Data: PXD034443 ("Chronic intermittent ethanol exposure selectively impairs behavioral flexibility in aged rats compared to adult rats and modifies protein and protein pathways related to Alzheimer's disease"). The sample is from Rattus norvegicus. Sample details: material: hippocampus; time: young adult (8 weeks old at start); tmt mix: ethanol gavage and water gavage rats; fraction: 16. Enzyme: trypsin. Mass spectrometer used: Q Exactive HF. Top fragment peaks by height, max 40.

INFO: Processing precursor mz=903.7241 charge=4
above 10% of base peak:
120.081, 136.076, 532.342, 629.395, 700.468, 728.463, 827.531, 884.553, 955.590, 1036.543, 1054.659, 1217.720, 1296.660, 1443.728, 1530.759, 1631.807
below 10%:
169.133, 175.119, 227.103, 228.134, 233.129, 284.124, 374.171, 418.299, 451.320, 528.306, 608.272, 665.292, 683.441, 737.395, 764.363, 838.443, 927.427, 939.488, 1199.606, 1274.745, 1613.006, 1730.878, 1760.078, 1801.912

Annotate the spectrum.
y1 +R = 175.12, y7 = 737.40, y8 +T = 838.44, y9 +T = 939.49, y10 +P = 1036.54, y11 +Y = 1199.61, y12 +P = 1296.66, y13 +F = 1443.73, y14 +S = 1530.76, y15 +T = 1631.81, y16 +V = 1730.88, y17 +A = 1801.91, b1 +[+304.2071]-L = 418.30, b2 +N = 532.34, b3 +P = 629.40, b4 +V = 728.46, b5 +V = 827.53, b6 +G = 884.55, b7 +A = 955.59, b8 +V = 1054.66, b9 +Y = 1217.72, b10 +G = 1274.75, a4 = 700.47, internal PE = 227.10, internal VGA = 228.13, internal GPE = 284.12, internal PEF = 374.17, internal PEFYA = 608.27, imm. F = 120.08, imm. Y = 136.08

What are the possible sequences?
[+304.2071]-LNPVVGAVYGPEFYAVTSFPYPTTGTAVAYR - 99%